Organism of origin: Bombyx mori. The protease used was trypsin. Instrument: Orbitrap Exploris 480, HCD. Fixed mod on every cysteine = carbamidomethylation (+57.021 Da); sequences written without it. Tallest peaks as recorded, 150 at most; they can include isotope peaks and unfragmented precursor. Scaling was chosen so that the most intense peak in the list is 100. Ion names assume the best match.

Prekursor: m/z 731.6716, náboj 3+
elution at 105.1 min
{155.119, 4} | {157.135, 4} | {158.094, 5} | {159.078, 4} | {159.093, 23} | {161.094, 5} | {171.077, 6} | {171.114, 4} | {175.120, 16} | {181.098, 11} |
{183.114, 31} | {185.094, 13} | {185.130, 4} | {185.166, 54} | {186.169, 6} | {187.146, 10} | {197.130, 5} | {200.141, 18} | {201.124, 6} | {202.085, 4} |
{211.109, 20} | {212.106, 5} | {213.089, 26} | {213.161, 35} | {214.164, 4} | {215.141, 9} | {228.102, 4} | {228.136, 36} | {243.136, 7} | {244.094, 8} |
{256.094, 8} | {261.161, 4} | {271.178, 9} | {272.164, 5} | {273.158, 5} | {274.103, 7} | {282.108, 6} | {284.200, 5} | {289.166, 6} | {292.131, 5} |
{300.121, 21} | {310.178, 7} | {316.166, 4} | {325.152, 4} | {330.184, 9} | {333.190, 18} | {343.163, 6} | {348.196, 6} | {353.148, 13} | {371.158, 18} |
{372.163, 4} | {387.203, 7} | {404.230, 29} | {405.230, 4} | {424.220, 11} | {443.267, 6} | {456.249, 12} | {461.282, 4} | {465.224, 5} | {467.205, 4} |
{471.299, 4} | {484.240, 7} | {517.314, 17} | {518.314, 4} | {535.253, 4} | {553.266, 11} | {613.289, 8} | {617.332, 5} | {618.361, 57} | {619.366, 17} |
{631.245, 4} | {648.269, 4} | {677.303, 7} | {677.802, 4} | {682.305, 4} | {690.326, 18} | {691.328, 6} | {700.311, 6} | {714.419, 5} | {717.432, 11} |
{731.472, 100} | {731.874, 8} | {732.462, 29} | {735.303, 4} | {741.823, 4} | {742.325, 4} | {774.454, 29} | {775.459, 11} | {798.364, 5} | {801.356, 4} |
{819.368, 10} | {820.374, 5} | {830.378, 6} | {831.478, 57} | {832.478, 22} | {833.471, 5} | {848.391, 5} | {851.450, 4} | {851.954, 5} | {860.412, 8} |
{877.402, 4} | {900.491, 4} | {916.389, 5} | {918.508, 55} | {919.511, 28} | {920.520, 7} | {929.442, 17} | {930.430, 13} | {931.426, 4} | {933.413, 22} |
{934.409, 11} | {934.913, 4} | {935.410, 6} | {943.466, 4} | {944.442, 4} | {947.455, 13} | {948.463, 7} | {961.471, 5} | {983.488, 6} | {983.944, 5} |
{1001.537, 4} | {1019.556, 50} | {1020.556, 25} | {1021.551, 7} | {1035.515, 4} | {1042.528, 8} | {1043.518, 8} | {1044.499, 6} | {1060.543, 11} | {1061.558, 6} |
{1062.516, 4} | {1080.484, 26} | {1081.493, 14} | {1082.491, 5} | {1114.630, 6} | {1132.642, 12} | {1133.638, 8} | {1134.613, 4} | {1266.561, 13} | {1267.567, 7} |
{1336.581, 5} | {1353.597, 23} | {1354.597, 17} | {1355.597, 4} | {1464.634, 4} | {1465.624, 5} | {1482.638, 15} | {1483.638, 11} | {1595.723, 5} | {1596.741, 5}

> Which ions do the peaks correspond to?
159.09 is immonium W, 200.14 is a2, 211.11 is b2-NH3, 228.14 is b2, 256.09 is int DSA-H2O, 272.16 is int SAL, 274.10 is int DSA, 282.11 is int PDS-H2O, 300.12 is int PDS, 310.18 is y2, 371.16 is int PDSA, 372.16 is int PDSA isotope, 424.22 is y3, 467.21 is y7++, 484.24 is int PDSAL, 535.25 is y4-H2O, 553.27 is y4, 613.29 is int PDSALE, 677.30 is y10++, 677.80 is y10++ isotope, 690.33 is y5, 691.33 is y5 isotope, 741.82 is y11++, 742.33 is y11++ isotope, 798.36 is y12++, 801.36 is y6-H2O, 819.37 is y6, 820.37 is y6 isotope, 877.40 is y14++, 916.39 is y7-NH3, 933.41 is y7, 934.41 is y7 isotope, 935.41 is y7 2nd isotope, 1080.48 is y8, 1081.49 is y8 isotope, 1082.49 is y8 2nd isotope, 1266.56 is y9, 1267.57 is y9 isotope, 1353.60 is y10, 1354.60 is y10 isotope, 1355.60 is y10 2nd isotope, 1464.63 is y11-H2O, 1465.62 is y11-NH3, 1482.64 is y11, 1483.64 is y11 isotope, 1595.72 is y12

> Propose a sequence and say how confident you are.
INPDSALESWFNEHENYK - almost certain, 99%
Likely interfering peptide: IVAGFENESLLTSGGVTIAGTR [z=3] - 175.12 is y1, 213.16 is b2, 284.20 is b3, 333.19 is y3, 404.23 is y4, 517.31 is y5, 617.33 is b6, 618.36 is y6, 717.43 is y7, 774.45 is y8, 831.48 is y9, 918.51 is y10, 947.46 is b9, 1019.56 is y11, 1060.54 is b10, 1132.64 is y12